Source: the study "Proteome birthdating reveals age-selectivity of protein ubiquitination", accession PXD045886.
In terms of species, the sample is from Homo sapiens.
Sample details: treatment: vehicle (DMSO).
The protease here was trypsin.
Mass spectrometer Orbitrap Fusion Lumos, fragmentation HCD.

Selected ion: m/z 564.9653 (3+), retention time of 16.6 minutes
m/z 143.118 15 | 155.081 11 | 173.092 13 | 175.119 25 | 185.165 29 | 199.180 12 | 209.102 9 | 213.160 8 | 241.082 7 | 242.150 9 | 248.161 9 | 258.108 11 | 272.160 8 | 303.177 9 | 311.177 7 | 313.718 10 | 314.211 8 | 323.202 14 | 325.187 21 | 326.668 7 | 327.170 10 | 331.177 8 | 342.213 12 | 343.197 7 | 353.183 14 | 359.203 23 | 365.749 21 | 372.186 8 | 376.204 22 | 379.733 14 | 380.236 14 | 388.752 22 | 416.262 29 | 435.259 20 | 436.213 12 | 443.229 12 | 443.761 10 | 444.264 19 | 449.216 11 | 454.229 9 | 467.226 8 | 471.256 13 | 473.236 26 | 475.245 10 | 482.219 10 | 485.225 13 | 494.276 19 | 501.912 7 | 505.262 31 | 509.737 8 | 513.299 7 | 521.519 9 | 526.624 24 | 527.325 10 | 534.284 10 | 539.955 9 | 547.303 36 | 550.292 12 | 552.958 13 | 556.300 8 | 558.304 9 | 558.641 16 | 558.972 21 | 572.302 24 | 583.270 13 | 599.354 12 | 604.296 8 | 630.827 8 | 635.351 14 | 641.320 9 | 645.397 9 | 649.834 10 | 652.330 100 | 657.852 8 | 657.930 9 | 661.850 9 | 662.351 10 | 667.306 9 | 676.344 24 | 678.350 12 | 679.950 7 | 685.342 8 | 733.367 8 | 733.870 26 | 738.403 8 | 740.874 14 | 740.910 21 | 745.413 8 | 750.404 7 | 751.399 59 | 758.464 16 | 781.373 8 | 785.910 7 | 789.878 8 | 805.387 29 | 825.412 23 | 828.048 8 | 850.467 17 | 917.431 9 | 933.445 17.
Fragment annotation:
* 173.092 = a2
* 242.150 = internal AGI
* 248.161 = y2
* 258.108 = b3
* 272.160 = internal GIT
* 326.668 = y5++
* 343.197 = internal AGIT
* 353.183 = b4-H2O
* 376.204 = y6++
* 454.229 = b5-H2O
* 471.256 = internal EK[+114.0429]V
* 473.236 = internal TEK[+114.0429]
* 505.262 = y4
* 572.302 = internal TEK[+114.0429]V
* 583.270 = b6-H2O
* 652.330 = y5
* 661.850 = y10++
* 662.351 = y10++ iso1
* 751.399 = y6
* 825.412 = b7-H2O
* 850.467 = y7
Top hit: EAGITEK[+114.0429]VVFEQTK, firm, 99%
Molecular formula: C74H121N19O26
Precursor error: +0.6 ppm
Intensity explained: 30%
Backbone bonds with an ion: 7 of 13
Protein's organism: Homo sapiens